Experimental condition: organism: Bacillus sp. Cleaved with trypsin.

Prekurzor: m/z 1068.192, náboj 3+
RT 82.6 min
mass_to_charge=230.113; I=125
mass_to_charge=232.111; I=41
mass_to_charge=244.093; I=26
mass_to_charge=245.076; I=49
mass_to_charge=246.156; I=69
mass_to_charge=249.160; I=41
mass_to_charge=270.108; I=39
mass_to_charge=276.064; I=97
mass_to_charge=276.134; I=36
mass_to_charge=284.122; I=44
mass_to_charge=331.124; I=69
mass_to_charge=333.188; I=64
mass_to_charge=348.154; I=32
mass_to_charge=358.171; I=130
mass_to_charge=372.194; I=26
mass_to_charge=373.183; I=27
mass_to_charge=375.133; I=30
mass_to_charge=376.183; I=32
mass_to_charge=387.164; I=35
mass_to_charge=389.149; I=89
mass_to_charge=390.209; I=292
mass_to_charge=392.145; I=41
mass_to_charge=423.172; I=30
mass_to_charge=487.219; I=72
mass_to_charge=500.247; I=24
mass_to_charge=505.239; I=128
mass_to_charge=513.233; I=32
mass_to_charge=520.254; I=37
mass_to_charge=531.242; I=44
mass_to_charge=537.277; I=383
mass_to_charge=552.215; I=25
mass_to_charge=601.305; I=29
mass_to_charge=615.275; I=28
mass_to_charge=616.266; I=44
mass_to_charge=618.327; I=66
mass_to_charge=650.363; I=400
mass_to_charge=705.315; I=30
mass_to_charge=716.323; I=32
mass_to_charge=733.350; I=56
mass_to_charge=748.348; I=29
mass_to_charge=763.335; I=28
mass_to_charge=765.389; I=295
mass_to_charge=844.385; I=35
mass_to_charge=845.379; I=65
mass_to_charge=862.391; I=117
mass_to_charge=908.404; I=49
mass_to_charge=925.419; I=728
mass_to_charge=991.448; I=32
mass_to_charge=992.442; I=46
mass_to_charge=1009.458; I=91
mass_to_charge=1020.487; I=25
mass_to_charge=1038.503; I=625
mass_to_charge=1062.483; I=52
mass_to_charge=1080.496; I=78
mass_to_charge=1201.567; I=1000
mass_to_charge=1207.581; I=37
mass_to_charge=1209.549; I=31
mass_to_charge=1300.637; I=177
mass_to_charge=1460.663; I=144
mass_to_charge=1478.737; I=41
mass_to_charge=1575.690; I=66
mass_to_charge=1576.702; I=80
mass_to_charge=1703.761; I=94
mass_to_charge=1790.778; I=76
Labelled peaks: b2 (276.13), b3 (373.18), b8 (991.45), b18 2+ (1062.48), y13-NH3 (1478.74), b9-NH3 2+ (531.24)
ID: M[Oxidation]KPEDFRASTQRPFTGEEYLKSLQDGR
How sure: uncertain
Lower-ranked matches: none
Measured neutral mass: 3201.554 Da